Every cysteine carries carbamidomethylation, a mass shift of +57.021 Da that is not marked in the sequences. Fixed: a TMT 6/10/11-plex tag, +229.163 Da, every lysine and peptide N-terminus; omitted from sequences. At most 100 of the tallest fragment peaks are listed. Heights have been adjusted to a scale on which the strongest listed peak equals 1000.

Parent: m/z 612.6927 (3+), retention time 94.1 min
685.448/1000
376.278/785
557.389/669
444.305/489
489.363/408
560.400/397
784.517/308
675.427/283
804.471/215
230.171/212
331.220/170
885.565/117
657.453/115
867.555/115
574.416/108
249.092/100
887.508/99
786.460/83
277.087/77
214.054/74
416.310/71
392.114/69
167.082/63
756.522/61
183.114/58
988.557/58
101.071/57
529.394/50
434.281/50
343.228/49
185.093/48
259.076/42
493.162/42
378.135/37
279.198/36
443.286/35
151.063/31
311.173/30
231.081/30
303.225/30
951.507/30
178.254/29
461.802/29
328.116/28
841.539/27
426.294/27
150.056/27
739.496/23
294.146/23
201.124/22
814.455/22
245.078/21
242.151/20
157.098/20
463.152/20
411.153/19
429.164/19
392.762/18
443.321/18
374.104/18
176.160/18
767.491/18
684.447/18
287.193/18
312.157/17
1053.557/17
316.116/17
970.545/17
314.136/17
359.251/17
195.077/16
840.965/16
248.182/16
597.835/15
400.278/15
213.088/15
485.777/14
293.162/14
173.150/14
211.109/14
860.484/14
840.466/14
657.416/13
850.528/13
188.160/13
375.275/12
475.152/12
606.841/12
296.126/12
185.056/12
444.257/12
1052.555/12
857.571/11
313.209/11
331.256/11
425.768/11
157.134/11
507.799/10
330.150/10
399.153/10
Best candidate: TILQVTM[Oxidation]EDAIK (very strong)
Modifications: oxidation on M7
Formula: C75[13C]8H144N16[15N]2O25S
Mass error: +4.5 ppm
Intensity explained: 83%
Protein: DNA gyrase subunit B (gyrB, B8FXX0)
Location: 601-612
Organism: Desulfitobacterium hafniense
Precursor neutral mass: 1835.056 Da
Order not shown by the fragments: none
Labelled peaks: 101.071 (imm(Q)); 183.114 (internal VT-H2O); 201.124 (internal VT); 230.171 (cleaved tag); 231.081 (internal TM[Oxidation]-H2O); 242.151 (internal LQ); 245.078 (internal ED); 249.092 (internal TM[Oxidation]); 259.076 (internal M[Oxidation]E-H2O); 277.087 (internal M[Oxidation]E); 303.225 (a1); 316.116 (internal EDA); 331.220 (b1); 359.251 (y1-NH3); 374.104 (internal M[Oxidation]ED-H2O); 376.278 (y1); 378.135 (internal TM[Oxidation]E); 392.114 (internal M[Oxidation]ED); 416.310 (a2); 426.294 (b2-H2O); 444.305 (b2); 463.152 (internal M[Oxidation]EDA); 489.363 (y2); 493.162 (internal TM[Oxidation]ED); 529.394 (a3); 557.389 (b3); 560.400 (y3); 657.416 (y4-H2O); 657.453 (a4); 675.427 (y4); 685.448 (b4); 756.522 (a5); 767.491 (b5-NH3); 784.517 (b5); 786.460 (y5-H2O); 804.471 (y5); 857.571 (a6); 867.555 (b6-H2O); 885.565 (b6); 887.508 (y6-CH4SO); 951.507 (y6); 988.557 (y7-CH4SO); 1052.555 (y7)

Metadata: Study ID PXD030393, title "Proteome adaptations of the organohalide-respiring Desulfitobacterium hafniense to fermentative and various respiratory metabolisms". The biological source of the sample is Desulfitobacterium hafniense DCB-2. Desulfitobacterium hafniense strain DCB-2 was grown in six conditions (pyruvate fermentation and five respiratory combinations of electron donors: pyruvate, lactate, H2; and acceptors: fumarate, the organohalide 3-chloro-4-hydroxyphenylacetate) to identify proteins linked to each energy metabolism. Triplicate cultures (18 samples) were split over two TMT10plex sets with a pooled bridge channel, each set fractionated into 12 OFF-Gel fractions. The peptides result from digestion with trypsin. Which instrument and fragmentation? Orbitrap Fusion Lumos and HCD.